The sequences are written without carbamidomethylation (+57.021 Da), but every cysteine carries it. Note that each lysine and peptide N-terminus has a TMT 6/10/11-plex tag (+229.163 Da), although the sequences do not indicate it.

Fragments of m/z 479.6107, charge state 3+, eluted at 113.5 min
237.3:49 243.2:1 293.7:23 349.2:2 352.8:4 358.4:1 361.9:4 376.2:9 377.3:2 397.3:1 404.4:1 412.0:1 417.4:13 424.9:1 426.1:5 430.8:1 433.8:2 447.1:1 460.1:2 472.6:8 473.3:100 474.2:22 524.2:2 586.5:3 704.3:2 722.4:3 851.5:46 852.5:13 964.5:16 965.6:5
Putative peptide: IT[+79.9663]PTELPK (99%)
Calculated mass: 1435.8093 Da
Precursor error: +0.7 ppm
Protein's organism: Mus musculus
Order taken from the database: I1-T4
Fragment assignments: 473.3 is y(2); 237.3 is y(2)^2; 851.5 is b(5); 293.7 is y(3)^2; 474.2 is y(2) M+1; 964.5 is b(6); 417.4 is b(5)-H2O^2; 852.5 is b(5) M+1; 376.2 is y(1); 965.6 is b(6) M+1; 426.1 is b(5)^2; 352.8 is b(4)-H2O^2; 361.9 is b(4)^2; 722.4 is b(4); 586.5 is y(3); 433.8 is b(6)-H3PO4^2; 377.3 is y(1) M+1

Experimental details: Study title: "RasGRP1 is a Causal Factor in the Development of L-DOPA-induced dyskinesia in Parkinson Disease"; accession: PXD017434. Species sampled: Mus musculus. The sample: material: striatum; treatment: L-DOPA; extract: phosphopeptide enrichment (Fe-NTA). Proteins were proteolysed with trypsin. Acquired on Orbitrap Fusion with CID. Fragment tolerance: 0.5 m/z.